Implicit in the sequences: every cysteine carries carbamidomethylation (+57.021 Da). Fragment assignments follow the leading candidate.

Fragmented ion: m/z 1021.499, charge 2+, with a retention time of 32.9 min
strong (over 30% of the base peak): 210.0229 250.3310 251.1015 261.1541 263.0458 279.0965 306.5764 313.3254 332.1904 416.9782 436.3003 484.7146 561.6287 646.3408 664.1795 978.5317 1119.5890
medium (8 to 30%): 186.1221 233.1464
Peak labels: 251.1015 a2 | 1119.5890 y11 | 279.0965 b2 | 332.1904 y3 | 646.3408 y6 | 261.1541 y2
Candidate sequences:
  DYLGSNTTAGTITTNSIANK: 0.90
Mods: none; Molecular formula: C85H140N24O34; Theoretical neutral mass: 2040.9964 Da; Explained intensity: 39%; Bond coverage: 5 of 19; Species: Flavobacterium johnsoniae; Neutral mass: 2040.983 Da

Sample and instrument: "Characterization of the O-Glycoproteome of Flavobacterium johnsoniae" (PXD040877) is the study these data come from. Sample source (organism): Flavobacterium johnsoniae UW101. The sample: strain: UW101; material: soluble fraction; extract: SDS-PAGE gel bands, trypsin digest. Digestion was done with trypsin. The measurements were made on Orbitrap Fusion Lumos.